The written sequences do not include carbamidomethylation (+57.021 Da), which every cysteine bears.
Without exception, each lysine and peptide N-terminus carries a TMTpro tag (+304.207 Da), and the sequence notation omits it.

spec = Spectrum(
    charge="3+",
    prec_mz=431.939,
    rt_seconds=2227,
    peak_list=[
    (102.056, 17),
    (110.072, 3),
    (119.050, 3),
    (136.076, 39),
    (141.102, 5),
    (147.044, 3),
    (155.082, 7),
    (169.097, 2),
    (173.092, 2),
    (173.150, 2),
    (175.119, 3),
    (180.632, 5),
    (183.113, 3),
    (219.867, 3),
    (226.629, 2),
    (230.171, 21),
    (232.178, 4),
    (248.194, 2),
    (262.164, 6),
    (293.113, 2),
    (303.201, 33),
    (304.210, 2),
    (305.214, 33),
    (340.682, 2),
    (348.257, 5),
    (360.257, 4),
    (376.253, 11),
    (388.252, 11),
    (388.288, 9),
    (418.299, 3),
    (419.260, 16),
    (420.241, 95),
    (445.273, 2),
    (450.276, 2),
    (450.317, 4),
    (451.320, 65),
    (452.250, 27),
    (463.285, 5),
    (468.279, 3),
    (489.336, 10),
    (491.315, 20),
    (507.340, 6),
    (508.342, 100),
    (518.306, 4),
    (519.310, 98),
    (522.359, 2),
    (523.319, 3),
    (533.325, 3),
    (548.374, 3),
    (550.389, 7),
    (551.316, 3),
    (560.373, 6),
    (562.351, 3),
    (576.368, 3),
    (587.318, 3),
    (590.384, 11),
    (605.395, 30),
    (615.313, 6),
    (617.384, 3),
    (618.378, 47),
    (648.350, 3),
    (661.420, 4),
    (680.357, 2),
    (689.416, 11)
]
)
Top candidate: DVVAPGK (prob. 99%)
Modified residues: only the fixed ones
Molecular formula: C46[13C]14H102N10[15N]4O16
Share of listed intensity explained: 67%
Backbone bonds with an ion: 6 of 6
Observed mass: 1292.795 Da
Order not shown by the fragments: none
Peak annotations:
internal-AP-CO: 141.10
internal-PG: 155.08
internal-AP: 169.10
y3(2+): 303.20
intact tag: 305.21
y5(2+): 388.25
b1: 420.24
y1: 451.32
a2: 491.32
y2: 508.34
b2: 519.31
a3: 590.38
y3: 605.40
b3: 618.38
a4: 661.42
b4: 689.42

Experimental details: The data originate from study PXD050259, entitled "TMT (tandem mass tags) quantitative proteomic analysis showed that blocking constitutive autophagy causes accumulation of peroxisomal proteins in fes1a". Species of origin: Arabidopsis thaliana. Sample conditions: material: seedlings; medium: MS solid medium. The protease used was trypsin. The mass spectrometer used was Q Exactive HF, with HCD as the fragmentation method.